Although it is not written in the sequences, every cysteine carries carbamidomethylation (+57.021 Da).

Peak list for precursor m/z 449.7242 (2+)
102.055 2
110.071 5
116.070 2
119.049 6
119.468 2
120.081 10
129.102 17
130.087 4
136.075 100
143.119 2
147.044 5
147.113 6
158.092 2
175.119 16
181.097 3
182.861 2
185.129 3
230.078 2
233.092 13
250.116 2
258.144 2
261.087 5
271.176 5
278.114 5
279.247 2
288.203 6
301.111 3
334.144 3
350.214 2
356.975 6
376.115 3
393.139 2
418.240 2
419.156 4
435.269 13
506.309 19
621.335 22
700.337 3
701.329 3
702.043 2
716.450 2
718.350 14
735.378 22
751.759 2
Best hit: YNDAFIR
Confidence: confident, 99%
Molecular formula: C41H59N11O12; Theoretical neutral mass: 897.4345 Da; Explained intensity: 71%; Cleavages seen: 6 of 6; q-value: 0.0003; Precursor neutral mass: 897.434 Da; Order not shown by the fragments: none
Peak annotations: 136.08 -> imm(Y) | 621.34 -> y5 | 735.38 -> y6 | 506.31 -> y4 | 175.12 -> y1 | 718.35 -> y6-17 | 435.27 -> y3 | 120.08 -> imm(F) | 288.20 -> y2 | 271.18 -> y2-17 | 261.09 -> b2-17 | 278.11 -> b2 | 376.12 -> b3-17 | 418.24 -> y3-17 | 250.12 -> a2 | 393.14 -> b3 | 158.09 -> y1-17 | 230.08 -> int ND

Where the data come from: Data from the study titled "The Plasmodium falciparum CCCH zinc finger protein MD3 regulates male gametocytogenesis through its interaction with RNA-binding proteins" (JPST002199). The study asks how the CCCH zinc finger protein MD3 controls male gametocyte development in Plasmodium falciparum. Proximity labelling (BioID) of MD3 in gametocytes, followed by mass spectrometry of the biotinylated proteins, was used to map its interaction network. Sample conditions: organism: Plasmodium falciparum. The proteins had been digested by trypsin. Fragmentation: HCD.